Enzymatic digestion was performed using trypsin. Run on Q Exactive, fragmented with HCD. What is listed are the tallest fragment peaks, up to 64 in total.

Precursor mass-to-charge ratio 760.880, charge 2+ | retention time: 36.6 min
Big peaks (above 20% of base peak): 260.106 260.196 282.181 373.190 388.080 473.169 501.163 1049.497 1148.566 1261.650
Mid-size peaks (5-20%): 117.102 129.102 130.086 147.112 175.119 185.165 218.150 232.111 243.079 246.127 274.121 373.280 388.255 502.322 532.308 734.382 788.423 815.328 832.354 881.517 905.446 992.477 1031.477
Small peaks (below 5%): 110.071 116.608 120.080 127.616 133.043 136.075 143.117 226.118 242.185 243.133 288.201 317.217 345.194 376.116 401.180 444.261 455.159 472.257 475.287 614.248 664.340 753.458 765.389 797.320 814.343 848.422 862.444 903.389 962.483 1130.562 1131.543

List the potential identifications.
#1 VC[Carbamidomethyl]IVGSGNW[Oxidation]GSAVAK, probability 90%

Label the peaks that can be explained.
129.102 [y1-H2O], 130.086 [y1-NH3], 133.043 [imm C(cam)], 147.112 [y1], 218.150 [y2], 232.111 [a2], 246.127 [internal-C[Carbamidomethyl]I-CO], 260.106 [b2], 274.121 [internal-C[Carbamidomethyl]I], 317.217 [y3], 345.194 [a3], 373.190 [b3], 388.255 [y4], 444.261 [a4], 472.257 [b4], 475.287 [y5], 532.308 [y6], 734.382 [y7], 848.422 [y8], 905.446 [y9], 992.477 [y10], 1049.497 [y11], 1130.562 [y12-H2O], 1131.543 [y12-NH3], 1148.566 [y12], 1261.650 [y13]

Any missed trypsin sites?
Zero missed sites.

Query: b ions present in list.
b2, b3 and b4.

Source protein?
Glycerol-3-phosphate dehydrogenase 1-like protein (GPD1L, Q8N335), residues 8 to 22.

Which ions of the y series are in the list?
y1, y2, y3, y4, y5, y6, y7, y8, y9, y10, y11, y12 and y13.